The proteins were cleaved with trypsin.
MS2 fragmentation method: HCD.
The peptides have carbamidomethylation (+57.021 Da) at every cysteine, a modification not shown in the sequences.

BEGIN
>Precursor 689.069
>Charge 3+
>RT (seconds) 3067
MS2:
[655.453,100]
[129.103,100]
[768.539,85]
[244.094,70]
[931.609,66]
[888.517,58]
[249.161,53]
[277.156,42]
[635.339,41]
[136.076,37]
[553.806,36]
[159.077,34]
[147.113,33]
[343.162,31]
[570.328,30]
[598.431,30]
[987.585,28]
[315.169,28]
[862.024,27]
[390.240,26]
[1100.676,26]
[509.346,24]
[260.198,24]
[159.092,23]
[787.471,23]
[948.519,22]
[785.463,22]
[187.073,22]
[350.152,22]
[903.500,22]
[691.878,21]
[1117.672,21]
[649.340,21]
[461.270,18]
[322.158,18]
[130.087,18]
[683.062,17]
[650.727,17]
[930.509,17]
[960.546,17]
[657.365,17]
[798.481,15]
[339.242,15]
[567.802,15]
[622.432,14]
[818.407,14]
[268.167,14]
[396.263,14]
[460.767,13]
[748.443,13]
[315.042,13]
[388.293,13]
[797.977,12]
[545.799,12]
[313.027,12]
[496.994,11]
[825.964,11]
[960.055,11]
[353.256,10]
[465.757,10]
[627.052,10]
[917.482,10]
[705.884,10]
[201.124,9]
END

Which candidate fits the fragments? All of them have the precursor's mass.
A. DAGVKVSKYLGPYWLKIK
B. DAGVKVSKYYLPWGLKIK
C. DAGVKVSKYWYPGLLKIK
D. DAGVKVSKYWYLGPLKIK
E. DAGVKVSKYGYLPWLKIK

Answer D: DAGVKVSKYWYLGPLKIK. In terms of matched b and y ions, the counts are 16 for A, 16 for B, 20 for C, 23 for D and 16 for E.

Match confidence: very strong
Assigned peaks: y1 147.113, y2 260.198, y3 388.293, y5 598.431, y6 655.453, y7 768.539, y8 931.609, y9 1117.672, y12^2+ 748.443, y13^2+ 797.977, y14^2+ 862.024, y16^3+ 627.052, y17^3+ 650.727, b2 187.073, b3 244.094, b4 343.162, b6 570.328, b7 657.365, b8 785.463, b9 948.519, b10^2+ 567.802, b11^2+ 649.340, b12^2+ 705.884, b16^2+ 903.500, b17^2+ 960.055, y1-H2O 129.103, y1-NH3 130.087, b6-NH3^2+ 277.156, b9-H2O 930.509, b9-H2O^2+ 465.757, a2 159.077, a4 315.169, precursor-H2O^3+ 683.062, internal LGP 268.167, internal YW-CO 322.158, internal PLK 339.242, internal YW 350.152, internal GPLK 396.263, imm Y 136.076, imm W 159.092, y13^2+ isotope 798.481